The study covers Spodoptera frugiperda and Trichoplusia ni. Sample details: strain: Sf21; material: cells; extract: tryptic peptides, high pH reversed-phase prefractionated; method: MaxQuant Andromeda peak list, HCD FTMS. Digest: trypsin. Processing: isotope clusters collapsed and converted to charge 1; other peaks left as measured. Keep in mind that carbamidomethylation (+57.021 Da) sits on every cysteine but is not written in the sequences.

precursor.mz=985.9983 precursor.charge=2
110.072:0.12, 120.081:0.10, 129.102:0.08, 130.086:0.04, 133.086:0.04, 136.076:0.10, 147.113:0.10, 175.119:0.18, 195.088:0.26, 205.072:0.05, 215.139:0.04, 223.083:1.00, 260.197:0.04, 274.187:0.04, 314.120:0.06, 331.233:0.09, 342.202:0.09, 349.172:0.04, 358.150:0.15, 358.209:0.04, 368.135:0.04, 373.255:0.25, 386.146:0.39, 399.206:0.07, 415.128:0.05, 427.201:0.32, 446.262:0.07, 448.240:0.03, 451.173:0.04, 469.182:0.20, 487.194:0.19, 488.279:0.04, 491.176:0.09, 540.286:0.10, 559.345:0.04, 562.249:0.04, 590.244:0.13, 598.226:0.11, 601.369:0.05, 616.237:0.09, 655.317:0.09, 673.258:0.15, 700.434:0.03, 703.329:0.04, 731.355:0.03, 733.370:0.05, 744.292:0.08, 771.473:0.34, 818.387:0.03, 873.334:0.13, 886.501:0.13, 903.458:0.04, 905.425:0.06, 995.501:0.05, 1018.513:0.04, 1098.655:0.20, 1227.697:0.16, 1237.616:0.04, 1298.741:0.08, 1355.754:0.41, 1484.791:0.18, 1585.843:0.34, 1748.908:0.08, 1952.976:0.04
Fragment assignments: 120.081 -> imm F, 129.102 -> y1-H2O, 130.086 -> y1-NH3, 136.076 -> imm Y, 147.113 -> y1, 215.139 -> b2, 349.172 -> y3, 448.240 -> y4, 733.370 -> y7, 995.501 -> y9, 1237.616 -> y11
Candidate sequences: {"ITSGDFILEYVGEVVSDK": "90%"}
Mods: none | Error: -3.2 ppm | Intensity explained: 9% | Order not fixed by the main ion series: I1-T2, S3-I7, L8-E9, Y10-V11, G12-V14, S16-D17